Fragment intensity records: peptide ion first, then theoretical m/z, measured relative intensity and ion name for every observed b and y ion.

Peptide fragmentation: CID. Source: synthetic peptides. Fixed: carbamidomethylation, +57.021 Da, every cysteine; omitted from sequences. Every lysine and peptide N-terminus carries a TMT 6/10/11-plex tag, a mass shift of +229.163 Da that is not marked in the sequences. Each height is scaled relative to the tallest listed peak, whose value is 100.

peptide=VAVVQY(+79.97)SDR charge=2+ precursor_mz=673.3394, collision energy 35
1017.440  100 y8
1171.560  83 b8
499.344  81 b3
847.335  72 y6
400.276  69 b2
598.413  57 b4
329.239  56 b1
726.471  43 b5
946.403  43 y7
620.208  17 y4
969.501  16 b6
748.266  10 y5
1056.533  6 b7
290.146  5 y2
377.178  5 y3
310.607  1 y4++
424.171  1 y6++
473.705  1 y7++

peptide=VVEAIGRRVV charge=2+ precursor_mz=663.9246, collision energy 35
555.851  100 b8++
557.350  49 b3
605.385  49 b9++
770.500  38 y7
329.239  17 b1
741.471  17 b5
628.387  16 b4
586.378  12 y5
954.593  12 b7
428.307  11 b2
998.611  10 y9
373.256  9 y3
529.357  9 y4
798.492  7 b6
477.800  6 b7++
899.542  5 y8
499.809  3 y9++
699.462  3 y6
385.753  2 y7++
450.275  1 y8++
1110.694  1 b8

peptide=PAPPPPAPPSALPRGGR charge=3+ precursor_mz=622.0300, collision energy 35
504.291  100 y10++
733.915  57 y15++
398.260  54 b2
857.508  36 b7
495.313  25 b3
636.862  21 y13++
685.389  15 y14++
845.486  10 b16++
910.522  10 y9
1007.574  9 y10
542.316  7 y5
769.434  7 y16++
588.336  6 y12++
655.400  5 y6
726.437  5 y7
788.464  5 b14++
455.764  4 y9++
592.366  4 b4
813.469  3 y8
271.662  2 y5++
289.162  2 y3
328.204  2 y6++
445.263  2 y4
539.809  2 y11++
689.418  2 b5
786.471  2 b6
1175.664  2 y12
1272.717  2 y13
407.238  1 y8++
816.975  1 b15++
1078.612  1 y11

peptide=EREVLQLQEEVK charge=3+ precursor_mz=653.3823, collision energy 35
733.429  100 y4
613.359  96 b8++
604.387  75 y3
742.401  73 b10++
376.276  72 y1
475.344  69 y2
677.880  61 b9++
743.425  61 b4
861.488  31 y5
984.568  26 b6
791.936  25 b11++
856.509  17 b5
974.572  17 y6
1097.652  16 b7
428.758  13 b5++
322.682  9 b3++
359.213  7 b1
372.216  5 b4++
1225.710  5 b8
258.161  4 b2++
549.329  4 b7++
1102.631  3 y7
1314.783  3 y9
515.314  2 b2
644.357  2 b3
1354.753  2 b9
1483.795  2 b10
1215.715  1 y8
1582.864  1 b11

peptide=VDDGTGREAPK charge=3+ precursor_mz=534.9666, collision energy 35
522.804  100 y8++
559.292  60 b3
580.317  42 y9++
473.328  35 y2
444.266  28 b2
465.746  14 b7++
443.769  12 y6++
376.276  11 y1
637.831  9 y10++
673.408  9 y4
544.366  8 y3
329.239  6 b1
717.362  6 b5
565.786  5 b9++
616.314  5 b4
237.168  3 y2++
494.293  3 y7++
272.686  2 y3++
415.258  2 y5++
774.383  2 b6
886.531  2 y6
337.208  1 y4++
614.312  1 b10++

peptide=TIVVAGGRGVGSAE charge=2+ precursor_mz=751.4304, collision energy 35
642.439  100 b4
959.490  92 y11
860.422  79 y10
1058.559  78 y12
543.370  76 b3
444.302  58 b2
1171.643  54 y13
677.904  53 b13++
789.385  50 y9
713.476  46 b5
331.218  35 b1
492.314  27 b8++
570.359  17 b10++
732.363  13 y8
770.497  12 b6
598.869  11 b11++
520.824  8 b9++
827.519  8 b7
983.620  7 b8
675.342  5 y7
1040.641  4 b9
519.241  3 y6
1139.710  3 b10
1196.731  3 b11
363.151  2 y4
462.219  2 y5
529.783  2 y12++
219.098  1 y2
480.249  1 y11++
586.325  1 y13++

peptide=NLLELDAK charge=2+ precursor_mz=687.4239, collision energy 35
447.313  100 y2
927.535  37 b6
457.297  18 b2
562.340  15 y3
570.381  15 b3
344.213  14 b1
699.424  13 b4
804.466  11 y5
376.276  10 y1
675.424  10 y4
917.551  9 y6
812.508  6 b5
998.572  3 b7
459.279  2 y6++
1030.635  2 y7

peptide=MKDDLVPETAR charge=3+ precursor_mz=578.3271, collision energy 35
474.765  100 b4++
417.251  36 b3++
785.452  32 y7
531.307  24 b5++
693.889  20 b8++
900.479  16 y8
573.299  13 y5
347.204  10 y3
779.931  9 b10++
744.413  5 b9++
1160.675  5 b6
580.841  4 b6++
672.367  4 y6
686.885  4 y10++
175.119  3 y1
359.738  3 b2++
476.246  2 y4
718.469  2 b2
1061.607  2 b5
246.156  1 y2
287.153  1 y5++
361.211  1 b1
629.367  1 b7++
1015.505  1 y9

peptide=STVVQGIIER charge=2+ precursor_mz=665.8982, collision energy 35
914.551  100 b7
801.467  83 b6
814.478  65 y7
517.318  60 b3
616.387  60 b4
1156.677  56 b9
1014.594  49 y9
744.445  46 b5
1027.635  36 b8
913.547  35 y8
715.410  34 y6
418.250  31 b2
587.351  31 y5
317.202  24 b1
417.246  11 y3
304.162  5 y2
530.330  5 y4
358.208  2 y6++

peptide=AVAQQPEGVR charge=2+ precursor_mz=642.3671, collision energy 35
727.430  100 b5
884.458  58 y8
953.525  54 b7
331.209  49 y3
983.527  44 y9
301.207  43 b1
557.304  43 y5
400.276  40 b2
599.371  39 b4
471.313  31 b3
1109.615  28 b9
813.421  15 y7
1010.547  14 b8
685.363  10 y6
274.187  2 y2
460.251  2 y4
824.483  1 b6

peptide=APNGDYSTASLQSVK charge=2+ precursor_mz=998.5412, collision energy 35
684.351  100 b5
1312.731  84 y10
1695.875  51 y14
890.551  42 y6
848.441  39 y14++
376.276  36 y1
562.376  32 y3
1149.668  24 y9
690.435  23 y4
961.588  23 y7
803.519  19 y5
1434.706  19 b12
1062.636  18 y8
1106.532  16 b9
301.207  15 b1
475.344  14 y2
847.415  13 b6
934.447  12 b7
1620.807  12 b14
1306.648  11 b11
1193.564  10 b10
1035.495  9 b8
1484.779  7 y12
1521.738  7 b13
512.303  6 b3
569.324  4 b4
1427.758  4 y11
1598.822  4 y13
398.260  1 b2
742.893  1 y12++

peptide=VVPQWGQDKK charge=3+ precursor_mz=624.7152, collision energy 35
722.919  100 y8++
367.270  95 y2++
772.453  59 y9++
428.307  55 b2
329.239  43 b1
1139.605  25 b8
610.364  20 y6++
517.324  17 y5++
733.534  13 y2
653.418  11 b4
748.935  10 b9++
376.276  9 y1
848.561  9 y3
424.784  6 y3++
1033.641  6 y5
488.813  5 y4++
674.393  4 y7++
839.498  4 b5
1219.720  3 y6
896.519  2 b6
188.642  1 y1++
976.619  1 y4
1024.578  1 b7
1444.831  1 y8

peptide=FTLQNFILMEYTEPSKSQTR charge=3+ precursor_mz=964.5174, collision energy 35
1032.600  100 y7
516.804  88 y7++
1093.624  53 b7
833.472  51 b5
980.540  45 b6
1207.633  42 y18++
1258.157  39 y19++
1206.708  36 b8
1262.690  36 y9
491.257  35 y4
719.429  27 b4
1161.642  26 y8
1425.754  26 y10
1466.792  21 b10
591.370  20 b3
1337.749  19 b9
1087.062  18 y16++
1151.091  18 y17++
1554.796  18 y11
1359.217  17 b19++
1685.837  17 y12
478.286  16 b2
843.422  15 y12++
935.547  13 y6
1859.945  13 b13
377.239  12 b1
899.964  12 y13++
1798.921  11 y13
581.325  8 y8++
777.902  8 y11++
631.849  6 y9++
848.515  6 y5
1244.664  6 b17++
956.506  5 y14++
1308.693  5 b18++
1629.855  4 b11
404.225  3 y3
468.277  3 y6++
1730.902  3 b12
424.761  2 y5++
1912.005  2 y14
713.380  1 y10++
1030.040  1 y15++